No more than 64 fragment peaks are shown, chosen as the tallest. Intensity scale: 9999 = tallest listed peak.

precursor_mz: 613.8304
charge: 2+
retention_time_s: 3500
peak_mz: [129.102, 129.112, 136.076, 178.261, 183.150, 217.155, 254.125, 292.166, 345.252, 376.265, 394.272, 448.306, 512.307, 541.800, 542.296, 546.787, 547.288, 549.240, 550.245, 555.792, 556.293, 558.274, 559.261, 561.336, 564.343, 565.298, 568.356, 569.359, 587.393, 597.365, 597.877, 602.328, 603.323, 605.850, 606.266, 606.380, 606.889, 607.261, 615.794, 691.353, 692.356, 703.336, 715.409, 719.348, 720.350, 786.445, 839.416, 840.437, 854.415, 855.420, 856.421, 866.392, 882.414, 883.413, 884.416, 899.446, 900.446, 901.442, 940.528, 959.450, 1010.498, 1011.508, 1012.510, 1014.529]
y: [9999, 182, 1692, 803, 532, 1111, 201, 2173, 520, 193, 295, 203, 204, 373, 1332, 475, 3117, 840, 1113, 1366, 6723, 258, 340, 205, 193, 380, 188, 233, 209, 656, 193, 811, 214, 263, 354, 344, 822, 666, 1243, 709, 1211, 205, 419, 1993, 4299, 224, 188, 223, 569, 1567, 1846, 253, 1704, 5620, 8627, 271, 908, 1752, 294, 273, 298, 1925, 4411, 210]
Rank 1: NRYDGIYKVV
ID confidence: probable
Alternative assignments: -
Mods: none
Chemical formula: C56H87N15O16
Precursor error: +0.6 ppm
Bond coverage: 5 of 9
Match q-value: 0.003
Observed mass: 1225.646 Da
Identified fragments:
129.11 R immonium
136.08 Y immonium
217.16 y2
254.13 b2-NH3
345.25 y3
546.79 b9-NH3^2
549.24 b4
606.27 b5
691.35 a6
719.35 b6
854.42 a7
882.41 b7
1010.50 b8

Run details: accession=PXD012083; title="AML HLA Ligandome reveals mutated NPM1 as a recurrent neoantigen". The sample was prepared from Homo sapiens. Sample conditions: clinical group: acute myeloid leukemia; extract: HLA-bound peptides (immunoprecipitation). A protease was not used on the sample before the peptides were measured. Ions fragmented via HCD.